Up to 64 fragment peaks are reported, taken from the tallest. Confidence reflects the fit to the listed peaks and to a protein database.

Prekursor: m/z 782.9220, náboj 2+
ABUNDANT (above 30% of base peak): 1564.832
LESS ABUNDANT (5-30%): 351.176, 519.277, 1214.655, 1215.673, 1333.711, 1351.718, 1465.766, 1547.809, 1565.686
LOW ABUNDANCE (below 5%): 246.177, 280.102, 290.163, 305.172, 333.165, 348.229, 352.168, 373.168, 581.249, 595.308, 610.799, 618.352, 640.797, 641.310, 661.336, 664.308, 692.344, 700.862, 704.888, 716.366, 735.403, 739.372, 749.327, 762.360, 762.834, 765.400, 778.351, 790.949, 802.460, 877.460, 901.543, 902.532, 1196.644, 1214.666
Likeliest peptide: VNHPSQ(deam)VLAVGDTVK
Estimated confidence: highly likely
Calculated monoisotopic mass: 1563.8257 Da; Mass error: +2.4 ppm; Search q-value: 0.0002; Protein match: 30S ribosomal protein S1 (CCNA_03702, A0A0H3CCW5); Position in protein: 238-252; Organism: Caulobacter vibrioides; Residues the ladder does not order: P4-Q6, L8-A9, G11-T13, V14-K15
Fragment annotation: 246.177 is y2 | 333.165 is b3-H2O | 351.176 is b3 | 519.277 is y5 | 618.352 is y6 | 664.308 is b6 | 700.862 is b14-H2O++ | 802.460 is y8 | 901.543 is y9 | 1196.644 is y12-H2O | 1214.666 is y12 | 1333.711 is y13-H2O | 1351.718 is y13 | 1465.766 is y14 | 1564.832 is precursor

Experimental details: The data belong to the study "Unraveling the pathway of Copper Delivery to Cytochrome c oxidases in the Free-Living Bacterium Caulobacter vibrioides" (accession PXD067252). Organism of origin: Caulobacter vibrioides NA1000. Sample conditions: strain: NA1000; material: whole cells. Peptides were produced with trypsin as the protease. The measurements were made on timsTOF Pro.